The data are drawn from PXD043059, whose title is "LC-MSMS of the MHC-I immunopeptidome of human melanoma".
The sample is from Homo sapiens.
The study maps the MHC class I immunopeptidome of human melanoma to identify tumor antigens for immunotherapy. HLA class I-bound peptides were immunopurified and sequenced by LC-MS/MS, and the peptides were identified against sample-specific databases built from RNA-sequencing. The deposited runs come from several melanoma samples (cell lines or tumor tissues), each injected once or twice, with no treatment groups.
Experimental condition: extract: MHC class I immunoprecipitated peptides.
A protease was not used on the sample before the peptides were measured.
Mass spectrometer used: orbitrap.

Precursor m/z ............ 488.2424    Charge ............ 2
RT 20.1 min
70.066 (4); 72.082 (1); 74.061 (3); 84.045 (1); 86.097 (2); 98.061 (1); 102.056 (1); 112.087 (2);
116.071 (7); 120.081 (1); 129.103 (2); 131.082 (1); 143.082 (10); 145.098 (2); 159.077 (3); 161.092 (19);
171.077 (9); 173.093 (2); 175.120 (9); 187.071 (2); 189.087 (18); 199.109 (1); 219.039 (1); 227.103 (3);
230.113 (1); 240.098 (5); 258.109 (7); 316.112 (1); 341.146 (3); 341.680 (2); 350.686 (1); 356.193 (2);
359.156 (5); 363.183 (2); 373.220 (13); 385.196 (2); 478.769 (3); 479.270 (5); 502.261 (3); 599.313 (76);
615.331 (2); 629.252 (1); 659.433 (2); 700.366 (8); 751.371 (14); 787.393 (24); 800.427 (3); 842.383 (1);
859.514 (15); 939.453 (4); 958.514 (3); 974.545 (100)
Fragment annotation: y(1) +R at 175.12; y(3) +PT at 373.22; y(4) +E at 502.26; y(5) +P at 599.31; y(6) +T at 700.37; y(6)^2 at 350.69; y(7) +S at 787.39; b(2) +ST at 189.09; y(3)-NH3 at 356.19; y(6)-H2O^2 at 341.68; y(7)-H2O^2 at 385.20; b(2)-H2O at 171.08; b(3)-H2O at 258.11; b(4)-H2O at 359.16; a(2) at 161.09; int TP at 199.11; int PE at 227.10; P immonium at 70.07; T immonium at 74.06; E-H2O immonium at 84.05; E immonium at 102.06; R-NH3 immonium at 112.09
Likeliest peptide: STSTPEPTR, 99%
Formula: C39H66N12O17
Calculated mass: 974.4669 Da
Precursor error: +3.4 ppm
Matched intensity: 51%
Bonds covered: 6 of 8
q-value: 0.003
Source protein: Protein enabled homolog (ENAH, Q8N8S7)
Protein positions: 486-494
Observed mass: 974.470 Da
Order not shown by the fragments: S1-T2, P7-T8